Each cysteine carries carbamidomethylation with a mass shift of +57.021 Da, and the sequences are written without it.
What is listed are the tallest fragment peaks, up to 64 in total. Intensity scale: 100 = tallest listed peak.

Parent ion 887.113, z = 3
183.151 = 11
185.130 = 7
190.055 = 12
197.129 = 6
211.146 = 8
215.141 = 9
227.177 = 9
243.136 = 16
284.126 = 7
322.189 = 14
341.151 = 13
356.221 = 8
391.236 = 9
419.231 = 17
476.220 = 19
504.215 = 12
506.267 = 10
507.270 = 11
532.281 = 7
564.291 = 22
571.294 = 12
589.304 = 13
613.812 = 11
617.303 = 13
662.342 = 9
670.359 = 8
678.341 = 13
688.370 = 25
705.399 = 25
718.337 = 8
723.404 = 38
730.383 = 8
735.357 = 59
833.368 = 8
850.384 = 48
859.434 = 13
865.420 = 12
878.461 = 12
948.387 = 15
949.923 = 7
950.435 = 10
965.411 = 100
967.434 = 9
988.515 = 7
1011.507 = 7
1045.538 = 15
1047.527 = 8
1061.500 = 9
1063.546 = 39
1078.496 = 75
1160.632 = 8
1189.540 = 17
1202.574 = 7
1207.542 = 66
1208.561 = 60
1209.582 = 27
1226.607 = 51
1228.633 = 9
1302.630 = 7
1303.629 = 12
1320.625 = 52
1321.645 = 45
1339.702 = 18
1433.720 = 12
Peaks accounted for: 322.19: y2, 507.27: y4, 564.29: y5, 678.34: y6, 735.36: y7, 850.38: y8, 965.41: y9, 1078.50: y10, 1207.54: y11, 1320.63: y12, 1433.72: y13, 723.40: b7, 1063.55: b11, 1226.61: b12, 1339.70: b13, 718.34: y7-NH3, 948.39: y9-NH3, 1189.54: y11-H2O, 419.23: b4-NH3, 506.27: b5-NH3, 705.40: b7-H2O, 988.52: b10-H2O, 1045.54: b11-H2O, 1209.58: b12-NH3, 183.15: PL-CO internal, 197.13: VP internal, 211.15: PL internal, 215.14: LE-CO internal, 227.18: IL internal, 243.14: LE internal, 284.13: PAD internal, 356.22: ILE internal, 504.22: PADGY internal
ID: QPPLSTVPADGYILELDDGNGGQFR (almost certain, 99%)
PTMs: none
Calculated mass: 2658.2926 Da
Share of listed intensity explained: 67%
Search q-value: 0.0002
Protein: E3 ubiquitin-protein ligase TRIM9 (TRIM9, Q9C026)
Protein positions: 464-488
Taxon: Homo sapiens

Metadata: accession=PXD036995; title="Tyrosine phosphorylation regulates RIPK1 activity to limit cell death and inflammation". Sample: Homo sapiens. Sample conditions: strain: HEK293T; material: cells; genotype: overexpression of Flag-tagged human RIPK1; treatment: anti-Flag pull-down of Flag-RIPK1; extract: anti-Flag immunoprecipitate, in-gel tryptic digest. The protease used was trypsin. Fragmentation was carried out by HCD, with Orbitrap Fusion as the instrument.